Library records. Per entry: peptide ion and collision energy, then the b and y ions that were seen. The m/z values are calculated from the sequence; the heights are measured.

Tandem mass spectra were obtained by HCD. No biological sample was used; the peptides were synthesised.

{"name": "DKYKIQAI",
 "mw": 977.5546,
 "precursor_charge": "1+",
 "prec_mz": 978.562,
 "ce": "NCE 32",
 "peak_list": [[132.102,37,"y1"],[244.129,533,"b2"],[331.198,78,"y3"],[407.193,841,"b3"],[444.282,33,"y4"],[535.287,692,"b4"],[572.377,437,"y5"],[648.372,999,"b5"],[735.440,183,"y6"],[776.430,482,"b6"],[847.467,504,"b7"],[863.535,81,"y7"]]}

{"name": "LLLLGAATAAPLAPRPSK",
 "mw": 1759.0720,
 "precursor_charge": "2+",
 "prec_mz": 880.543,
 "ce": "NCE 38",
 "peak_list": [[147.113,129,"y1"],[227.175,999,"b2"],[331.198,113,"y3"],[340.259,265,"b3"],[584.352,183,"y5"],[655.389,74,"y6"],[865.525,661,"y8"],[936.562,382,"y9"],[1007.600,269,"y10"],[1108.647,354,"y11"],[1179.684,364,"y12"],[1250.722,150,"y13"],[1307.743,490,"y14"],[1420.827,181,"y15"],[1533.911,66,"y16"]]}

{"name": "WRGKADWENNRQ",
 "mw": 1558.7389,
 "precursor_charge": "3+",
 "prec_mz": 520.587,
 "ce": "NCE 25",
 "peak_list": [[147.076,196,"y1"],[357.688,584,"b6(2+)"],[417.220,133,"y3"],[423.696,149,"y6(2+)"],[450.727,233,"b7(2+)"],[515.249,999,"b8(2+)"],[528.304,72,"b4"],[531.263,707,"y4"],[572.270,66,"b9(2+)"],[599.341,69,"b5"],[660.306,453,"y5"],[707.342,116,"b11(2+)"],[714.368,280,"b6"],[846.385,344,"y6"]]}

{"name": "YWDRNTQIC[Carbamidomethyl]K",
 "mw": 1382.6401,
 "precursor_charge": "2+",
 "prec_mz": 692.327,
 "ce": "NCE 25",
 "peak_list": [[147.113,210,"y1"],[307.143,999,"y2"],[350.150,87,"b2"],[420.228,191,"y3"],[460.243,190,"y7(2+)"],[482.717,136,"b7(2+)"],[517.756,68,"y8(2+)"],[539.259,56,"b8(2+)"],[610.796,49,"y9(2+)"],[619.275,58,"b9(2+)"],[735.321,48,"b5"],[836.369,86,"b6"],[919.478,90,"y7"],[964.427,411,"b7"],[1034.505,134,"y8"],[1077.511,830,"b8"],[1237.542,296,"b9"]]}

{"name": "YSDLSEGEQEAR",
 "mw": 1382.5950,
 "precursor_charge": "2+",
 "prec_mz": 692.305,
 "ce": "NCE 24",
 "peak_list": [[175.119,192,"y1"],[246.156,133,"y2"],[251.103,219,"b2"],[366.130,563,"b3"],[375.199,144,"y3"],[479.214,176,"b4"],[503.257,208,"y4"],[566.246,116,"b5"],[567.257,151,"y10(2+)"],[632.300,141,"y5"],[689.321,806,"y6"],[818.364,519,"y7"],[905.396,999,"y8"],[1018.480,137,"y9"],[1133.507,204,"y10"],[1220.539,108,"y11"]]}

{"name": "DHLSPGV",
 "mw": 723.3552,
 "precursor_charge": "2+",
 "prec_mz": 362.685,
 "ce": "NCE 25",
 "peak_list": [[118.086,545,"y1"],[175.108,174,"y2"],[227.108,8,"b4(2+)"],[253.093,113,"b2"],[272.160,313,"y3"],[275.635,74,"b5(2+)"],[304.145,138,"b6(2+)"],[359.193,16,"y4"],[366.177,235,"b3"],[453.209,565,"b4"],[550.262,69,"b5"],[607.283,999,"b6"]]}

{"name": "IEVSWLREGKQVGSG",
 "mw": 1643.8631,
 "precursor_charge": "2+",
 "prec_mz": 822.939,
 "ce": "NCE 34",
 "peak_list": [[163.071,111,"y2"],[243.134,999,"b2"],[652.341,94,"y12(2+)"],[663.862,388,"b11(2+)"],[701.875,161,"y13(2+)"],[713.396,156,"b12(2+)"],[917.480,122,"y9"],[1013.541,129,"b8"],[1030.564,150,"y10"],[1198.658,295,"b10"],[1303.675,288,"y12"],[1402.744,149,"y13"]]}

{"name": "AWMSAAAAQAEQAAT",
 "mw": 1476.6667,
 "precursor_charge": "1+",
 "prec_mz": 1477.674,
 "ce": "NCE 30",
 "peak_list": [[258.124,249,"b2"],[389.164,176,"b3"],[519.241,140,"y5"],[547.233,321,"b5"],[590.278,221,"y6"],[618.270,707,"b6"],[689.308,999,"b7"],[718.337,140,"y7"],[760.345,706,"b8"],[888.403,476,"b9"],[959.440,582,"b10"],[1088.483,148,"b11"],[1287.579,202,"b13"]]}

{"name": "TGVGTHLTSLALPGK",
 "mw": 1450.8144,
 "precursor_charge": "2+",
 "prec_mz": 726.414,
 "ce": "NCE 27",
 "peak_list": [[147.113,48,"y1"],[159.076,9,"b2"],[204.134,41,"y2"],[258.145,15,"b3"],[301.187,999,"y3"],[315.166,7,"b4"],[414.271,79,"y4"],[416.214,10,"b5"],[484.264,9,"b10(2+)"],[485.308,30,"y5"],[518.811,49,"y10(2+)"],[519.783,24,"b11(2+)"],[553.273,48,"b6"],[569.335,27,"y11(2+)"],[576.325,10,"b12(2+)"],[597.846,122,"y12(2+)"],[624.851,8,"b13(2+)"],[647.380,63,"y13(2+)"],[666.357,76,"b7"],[675.891,31,"y14(2+)"],[685.424,28,"y7"],[767.405,39,"b8"],[786.472,91,"y8"],[854.437,20,"b9"],[899.556,61,"y9"],[967.521,54,"b10"],[1036.615,69,"y10"],[1038.558,251,"b11"],[1137.663,13,"y11"],[1151.642,533,"b12"],[1194.684,29,"y12"],[1305.716,9,"b14"]]}

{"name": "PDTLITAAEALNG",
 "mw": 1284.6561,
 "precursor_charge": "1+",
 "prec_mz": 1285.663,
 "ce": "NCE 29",
 "peak_list": [[314.135,396,"b3"],[427.219,779,"b4"],[540.303,809,"b5"],[641.350,379,"b6"],[712.388,492,"b7"],[783.425,519,"b8"],[912.467,608,"b9"],[983.504,999,"b10"],[1096.589,248,"b11"]]}

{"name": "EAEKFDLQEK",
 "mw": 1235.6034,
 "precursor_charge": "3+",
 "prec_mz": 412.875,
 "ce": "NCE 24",
 "peak_list": [[147.113,878,"y1"],[276.155,308,"y2"],[404.214,999,"y3"],[454.248,651,"y7(2+)"],[517.298,801,"y4"],[554.288,354,"y9(2+)"],[632.325,587,"y5"],[779.393,315,"y6"]]}

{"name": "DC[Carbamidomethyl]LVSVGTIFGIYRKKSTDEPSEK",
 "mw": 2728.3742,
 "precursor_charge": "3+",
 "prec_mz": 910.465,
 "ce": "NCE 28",
 "peak_list": [[147.113,64,"y1"],[276.065,939,"b2"],[363.187,22,"y3"],[389.149,984,"b3"],[460.240,308,"y4"],[488.217,264,"b4"],[575.249,71,"b5"],[589.283,177,"y5"],[734.376,47,"y12(2+)"],[819.428,102,"y14(2+)"],[892.389,85,"y8"],[892.963,110,"y15(2+)"],[919.503,30,"b16(2+)"],[949.505,72,"y16(2+)"],[1000.028,62,"y17(2+)"],[1028.539,707,"y18(2+)"],[1071.057,24,"b19(2+)"],[1078.073,233,"y19(2+)"],[1121.589,999,"y20(2+)"],[1171.124,360,"y21(2+)"],[1227.666,97,"y22(2+)"]]}